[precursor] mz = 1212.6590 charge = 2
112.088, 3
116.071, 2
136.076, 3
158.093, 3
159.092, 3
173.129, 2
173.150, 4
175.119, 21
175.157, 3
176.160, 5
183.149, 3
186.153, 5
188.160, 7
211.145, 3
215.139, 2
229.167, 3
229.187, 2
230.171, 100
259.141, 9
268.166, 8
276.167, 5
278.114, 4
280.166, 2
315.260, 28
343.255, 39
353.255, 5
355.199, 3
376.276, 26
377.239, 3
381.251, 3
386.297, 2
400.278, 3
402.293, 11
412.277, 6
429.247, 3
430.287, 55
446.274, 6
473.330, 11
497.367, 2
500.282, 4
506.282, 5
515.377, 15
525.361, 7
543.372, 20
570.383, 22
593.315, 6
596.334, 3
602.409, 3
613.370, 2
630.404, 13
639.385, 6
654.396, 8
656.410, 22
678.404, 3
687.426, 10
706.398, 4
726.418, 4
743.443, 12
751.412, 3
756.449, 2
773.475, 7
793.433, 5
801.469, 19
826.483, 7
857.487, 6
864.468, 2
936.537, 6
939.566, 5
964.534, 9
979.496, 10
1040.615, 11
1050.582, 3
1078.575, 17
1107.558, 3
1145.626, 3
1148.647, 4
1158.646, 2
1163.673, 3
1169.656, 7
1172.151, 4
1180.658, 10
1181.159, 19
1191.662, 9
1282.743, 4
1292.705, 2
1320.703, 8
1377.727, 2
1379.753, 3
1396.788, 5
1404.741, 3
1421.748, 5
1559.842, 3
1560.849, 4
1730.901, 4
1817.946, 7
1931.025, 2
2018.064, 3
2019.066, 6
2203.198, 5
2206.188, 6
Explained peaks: y1 at 175.119, y2 at 276.167, y4 at 446.274, y6 at 656.410, y7 at 743.443, b1 at 343.255, b2 at 430.287, b3 at 543.372, b4 at 630.404, b5 at 687.426, b6 at 801.469, b7 at 964.534, b8 at 1078.575, b9 at 1191.662, b10 at 1320.703, b11 at 1421.748, y1-NH3 at 158.093, y2-NH3 at 259.141, y4-NH3 at 429.247, y6-NH3 at 639.385, y7-NH3 at 726.418, y8-CH4SO at 826.483, y9-CH4SO at 939.566, y10-CH4SO at 1040.615, y11-CH4SO at 1169.656, y12-CH4SO at 1282.743, y13-CH4SO at 1396.788, y14-CH4SO at 1559.842, y16-CH4SO at 1730.901, y17-CH4SO at 1817.946, y18-CH4SO at 1931.025, b2-H2O at 412.277, b3-H2O at 525.361, b17-H2O at 2018.064, a1 at 315.260, a2 at 402.293, a3 at 515.377, a4 at 602.409, a6 at 773.475, a7 at 936.537, a8 at 1050.582, a9 at 1163.673, a10 at 1292.705, parent-CH4SO(2+) at 1180.658, int. PL-CO at 183.149, int. PL at 211.145, int. TL at 215.139, int. PLG at 268.166, int. NY at 278.114, int. SPLG at 355.199, int. PLGI at 381.251, R-NH3 immonium at 112.088, Y immonium at 136.076, whole tag at 230.171, parent-CH4SO(2+) 13C at 1181.159, y14-CH4SO 13C at 1560.849, b17-H2O 13C at 2019.066
Peptide call: [+229.1629]-LSISGNYNLETLM[+15.9949]SPLGITR (99%)
Mods: a TMT 6/10/11-plex tag on the N-terminus and oxidation on M13
Chemical formula: C103[13C]4H179N26[15N]O34S
Bond coverage: 16 of 19
Protein's organism: Mus musculus
Another precursor seems to contribute: [+229.1629]-FESISADQM[+15.9949]TLSWLPPK[+229.1629] [z=2] - y1 at 376.276, y2 at 473.330, b2 at 506.282, y3 at 570.383, b3 at 593.315, b4 at 706.398, b5 at 793.433, b6 at 864.468, b7 at 979.496, b8 at 1107.558

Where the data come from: The specimen is from Mus musculus. Recorded for this sample: material: skeletal muscle. Protein cleavage by trypsin. Source instrument: Q Exactive HF.